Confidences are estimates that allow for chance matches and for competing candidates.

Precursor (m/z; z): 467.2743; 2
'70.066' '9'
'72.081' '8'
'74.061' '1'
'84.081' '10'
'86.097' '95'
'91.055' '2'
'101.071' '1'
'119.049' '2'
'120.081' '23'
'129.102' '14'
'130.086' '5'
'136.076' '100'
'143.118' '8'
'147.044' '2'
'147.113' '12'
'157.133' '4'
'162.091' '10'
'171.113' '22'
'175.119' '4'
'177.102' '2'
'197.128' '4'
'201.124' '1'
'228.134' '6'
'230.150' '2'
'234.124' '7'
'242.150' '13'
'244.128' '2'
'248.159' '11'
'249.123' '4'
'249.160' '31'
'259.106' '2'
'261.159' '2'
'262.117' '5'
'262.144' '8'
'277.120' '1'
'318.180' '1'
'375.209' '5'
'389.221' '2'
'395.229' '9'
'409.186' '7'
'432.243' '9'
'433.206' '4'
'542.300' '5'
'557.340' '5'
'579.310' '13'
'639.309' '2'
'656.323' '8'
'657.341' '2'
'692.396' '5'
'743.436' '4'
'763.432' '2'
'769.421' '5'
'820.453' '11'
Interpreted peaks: 147.113: y(1)+ +K, 432.243: y(4)+ +GID, 579.310: y(5)+ +F, 692.396: y(6)+ +L, 763.432: y(7)+ +A, 820.453: y(8)+ +G, 171.113: b(2)+ +LG, 242.150: b(3)+ +A, 129.102: y(1)-H2O+, 130.086: y(1)-NH3+, 244.128: y(2)-H2O+, 769.421: b(8)-H2O+, 143.118: a(2)+, 261.159: internal LF, 318.180: internal LFG, 433.206: internal FGID, 84.081: Imm-K-NH3, 86.097: Imm-L/I, 120.081: Imm-F
Peptide matches:
* LGALFGIDK [99%]
PTMs: none; Chemical formula: C44H72N10O12; Mass error: +1.0 ppm; Intensity explained: 48%; Bond coverage: 6 of 8; Taxon: Dreissena polymorpha; Observed mass: 932.534 Da; Order not fixed by the main ion series: G6-D8

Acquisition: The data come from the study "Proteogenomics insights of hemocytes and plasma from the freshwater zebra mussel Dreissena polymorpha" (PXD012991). In terms of species, the sample is from Dreissena polymorpha. For digestion, trypsin was used. The experiment used Q Exactive as its mass spectrometer.